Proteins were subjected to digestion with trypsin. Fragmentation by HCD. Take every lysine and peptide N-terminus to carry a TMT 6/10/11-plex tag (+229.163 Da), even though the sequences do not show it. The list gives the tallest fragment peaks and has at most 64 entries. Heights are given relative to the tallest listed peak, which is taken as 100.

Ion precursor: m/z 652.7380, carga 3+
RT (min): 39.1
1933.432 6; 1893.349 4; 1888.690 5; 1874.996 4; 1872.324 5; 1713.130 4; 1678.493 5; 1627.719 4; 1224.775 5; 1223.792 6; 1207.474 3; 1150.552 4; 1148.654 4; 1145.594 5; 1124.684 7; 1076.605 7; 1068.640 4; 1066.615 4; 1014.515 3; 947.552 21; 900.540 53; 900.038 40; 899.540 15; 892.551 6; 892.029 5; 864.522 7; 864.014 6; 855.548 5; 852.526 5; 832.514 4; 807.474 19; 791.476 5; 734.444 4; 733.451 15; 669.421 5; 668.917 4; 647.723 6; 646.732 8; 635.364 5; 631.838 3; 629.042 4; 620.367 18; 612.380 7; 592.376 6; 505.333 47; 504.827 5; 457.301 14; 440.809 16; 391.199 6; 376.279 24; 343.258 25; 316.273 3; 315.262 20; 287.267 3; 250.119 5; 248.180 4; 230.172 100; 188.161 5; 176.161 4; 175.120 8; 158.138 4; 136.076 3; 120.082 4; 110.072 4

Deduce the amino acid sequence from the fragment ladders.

Taking the precursor at m/z 652.7380 with its charge of 3+, we get a neutral mass of 1955.192 Da.

b series from the N-terminal end, starting value H+ (1.007):
b1 343.258: +342.251 = L/I with the terminal +229.16
b2 457.301: +114.043 = N
b3 620.367: +163.066 = Y
b4 733.451: +113.084 = L/I
b5 832.514: +99.063 = V
b6 947.552: +115.038 = D
Difference between MH+ less water and the last b ion: 990.64 = a gap, left open

Together the steps give LNYLVD[990.64], with each open stretch written as its mass. Any L could be I.

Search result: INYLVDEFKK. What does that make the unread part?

Gap 990.64 -> EFK[+229.1629]K[+229.1629] (990.627)
Its calculated mass is 1955.170 Da, and the precursor gives 1955.192.

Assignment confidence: 99%
Matched peaks:
- 120.082: immonium F
- 136.076: immonium Y
- 230.172: tag ion
- 315.262: a1
- 343.258: b1
- 376.279: y1
- 391.199: int NYL
- 440.809: y3^2
- 457.301: b2
- 505.333: y4^2
- 592.376: a3
- 612.380: y6^2
- 620.367: b3
- 646.732: parent-H2O^3
- 668.917: y7^2
- 669.421: y7^2 M+1
- 733.451: b4
- 807.474: y9^2
- 832.514: b5
- 947.552: b6
- 1124.684: y5